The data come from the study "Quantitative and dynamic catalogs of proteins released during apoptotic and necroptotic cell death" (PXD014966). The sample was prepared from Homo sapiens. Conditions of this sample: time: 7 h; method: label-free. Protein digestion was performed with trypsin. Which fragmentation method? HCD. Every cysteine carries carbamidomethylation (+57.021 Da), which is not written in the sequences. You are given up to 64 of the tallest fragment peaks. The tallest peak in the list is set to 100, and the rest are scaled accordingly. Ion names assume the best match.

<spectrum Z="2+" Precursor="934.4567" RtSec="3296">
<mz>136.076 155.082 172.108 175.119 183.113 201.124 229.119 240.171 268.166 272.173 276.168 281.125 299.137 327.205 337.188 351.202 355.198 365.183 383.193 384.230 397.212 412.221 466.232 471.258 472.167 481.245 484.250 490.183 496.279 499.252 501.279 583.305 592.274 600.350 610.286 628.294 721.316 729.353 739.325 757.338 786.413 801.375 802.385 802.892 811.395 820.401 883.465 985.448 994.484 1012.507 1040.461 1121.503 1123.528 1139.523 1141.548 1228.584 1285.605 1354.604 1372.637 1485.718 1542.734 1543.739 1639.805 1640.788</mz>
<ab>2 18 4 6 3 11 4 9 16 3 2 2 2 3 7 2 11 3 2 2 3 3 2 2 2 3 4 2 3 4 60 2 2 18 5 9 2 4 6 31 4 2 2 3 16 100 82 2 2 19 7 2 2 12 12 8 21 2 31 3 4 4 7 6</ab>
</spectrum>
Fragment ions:
* 175.119 = y1
* 276.168 = y2
* 501.279 = y4
* 600.350 = y5
* 786.413 = y7
* 883.465 = y8
* 1012.507 = y9
* 1141.548 = y10
* 1228.584 = y11
* 1285.605 = y12
* 1372.637 = y13
* 1485.718 = y14
* 1542.734 = y15
* 1639.805 = y16
* 820.401 = y16 2+
* 229.119 = b2
* 383.193 = b4
* 496.279 = b5
* 583.305 = b6
* 985.448 = b10
* 1139.523 = b12
* 484.250 = y4-NH3
* 811.395 = y16-H2O 2+
* 365.183 = b4-H2O
* 1121.503 = b12-H2O
* 201.124 = a2
* 355.198 = a4
* 155.082 = PG internal
* 268.166 = PGL internal
* 412.221 = PGLSG internal
* 499.252 = PGLSGS internal
* 1543.739 = y15 iso1
Putative peptide: EVPGLSGSEEPGEVPQTR
ID confidence: almost certain
Monoisotopic mass: 1866.8959 Da; Matched intensity: 78%; Bond coverage: 15 of 17; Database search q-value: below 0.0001; Species: Homo sapiens; Order not fixed by the main ion series: E1-V2, P15-Q16